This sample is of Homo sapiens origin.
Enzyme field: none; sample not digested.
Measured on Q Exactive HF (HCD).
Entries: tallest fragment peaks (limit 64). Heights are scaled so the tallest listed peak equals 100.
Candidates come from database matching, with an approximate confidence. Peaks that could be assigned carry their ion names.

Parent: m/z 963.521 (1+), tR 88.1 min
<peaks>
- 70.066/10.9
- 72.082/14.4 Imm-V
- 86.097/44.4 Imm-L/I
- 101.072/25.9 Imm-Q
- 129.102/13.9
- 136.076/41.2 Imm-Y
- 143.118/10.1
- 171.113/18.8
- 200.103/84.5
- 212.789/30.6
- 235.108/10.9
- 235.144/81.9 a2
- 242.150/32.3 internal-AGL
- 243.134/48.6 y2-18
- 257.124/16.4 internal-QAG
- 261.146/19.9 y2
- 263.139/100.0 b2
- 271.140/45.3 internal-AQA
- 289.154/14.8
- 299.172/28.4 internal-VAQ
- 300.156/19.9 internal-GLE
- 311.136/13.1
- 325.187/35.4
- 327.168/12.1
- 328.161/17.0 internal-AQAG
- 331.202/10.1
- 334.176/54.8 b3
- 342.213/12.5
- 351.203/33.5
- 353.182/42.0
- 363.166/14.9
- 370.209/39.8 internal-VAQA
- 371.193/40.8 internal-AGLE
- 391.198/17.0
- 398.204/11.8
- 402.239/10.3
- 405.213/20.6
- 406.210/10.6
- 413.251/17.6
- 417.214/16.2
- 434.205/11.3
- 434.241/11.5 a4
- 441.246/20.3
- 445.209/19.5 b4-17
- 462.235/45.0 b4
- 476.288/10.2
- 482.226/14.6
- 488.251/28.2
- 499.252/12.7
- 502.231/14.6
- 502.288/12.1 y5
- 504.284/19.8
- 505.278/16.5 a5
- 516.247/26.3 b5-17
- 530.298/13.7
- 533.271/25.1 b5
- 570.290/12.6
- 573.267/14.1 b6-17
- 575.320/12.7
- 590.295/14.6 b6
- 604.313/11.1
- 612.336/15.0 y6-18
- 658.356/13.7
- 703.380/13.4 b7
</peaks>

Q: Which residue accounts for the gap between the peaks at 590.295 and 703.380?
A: The residue mass of leucine or isoleucine (L/I) is 113.084, which matches the gap of 113.085.

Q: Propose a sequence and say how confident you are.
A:
  YVAQAGLEL, 0.99

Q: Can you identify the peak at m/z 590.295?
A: Peak at m/z 590.295, assigned b6: the first 6 residues (YVAQAG), charge 1+.

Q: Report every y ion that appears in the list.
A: y2 and y5.

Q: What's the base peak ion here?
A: The signal at m/z 263.139 corresponds to b2, namely the first 2 residues (YV), charge 1+.